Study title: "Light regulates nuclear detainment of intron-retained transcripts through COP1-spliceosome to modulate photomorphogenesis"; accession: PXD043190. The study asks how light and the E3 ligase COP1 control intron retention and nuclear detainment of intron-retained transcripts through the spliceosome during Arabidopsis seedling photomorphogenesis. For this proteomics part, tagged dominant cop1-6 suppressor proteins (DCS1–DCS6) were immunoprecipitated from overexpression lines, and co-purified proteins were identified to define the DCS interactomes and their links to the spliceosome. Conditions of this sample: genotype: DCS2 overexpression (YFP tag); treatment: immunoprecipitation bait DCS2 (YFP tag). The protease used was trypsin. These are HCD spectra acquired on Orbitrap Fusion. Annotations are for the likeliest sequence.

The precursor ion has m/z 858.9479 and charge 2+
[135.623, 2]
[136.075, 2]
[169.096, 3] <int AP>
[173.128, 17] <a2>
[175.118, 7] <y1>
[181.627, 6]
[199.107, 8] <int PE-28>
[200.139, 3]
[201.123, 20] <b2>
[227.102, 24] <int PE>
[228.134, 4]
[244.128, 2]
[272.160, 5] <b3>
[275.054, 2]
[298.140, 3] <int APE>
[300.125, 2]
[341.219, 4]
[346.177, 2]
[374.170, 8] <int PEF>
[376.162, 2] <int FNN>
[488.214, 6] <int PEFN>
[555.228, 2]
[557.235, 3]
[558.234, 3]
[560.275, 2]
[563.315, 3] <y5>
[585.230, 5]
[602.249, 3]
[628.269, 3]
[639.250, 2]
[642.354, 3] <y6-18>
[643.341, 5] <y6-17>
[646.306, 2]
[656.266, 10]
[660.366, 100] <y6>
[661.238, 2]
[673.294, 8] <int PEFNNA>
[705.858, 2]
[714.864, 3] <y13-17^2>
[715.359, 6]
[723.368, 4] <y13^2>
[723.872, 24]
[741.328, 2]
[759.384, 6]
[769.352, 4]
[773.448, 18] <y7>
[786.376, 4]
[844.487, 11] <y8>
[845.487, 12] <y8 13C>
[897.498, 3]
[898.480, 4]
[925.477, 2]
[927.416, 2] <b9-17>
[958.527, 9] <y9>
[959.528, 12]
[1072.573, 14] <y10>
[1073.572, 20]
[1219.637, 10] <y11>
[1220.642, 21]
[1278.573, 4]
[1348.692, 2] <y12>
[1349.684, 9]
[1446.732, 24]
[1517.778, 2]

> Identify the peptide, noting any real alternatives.
SLAPEFNNAIPSSLTR (prob. 99%)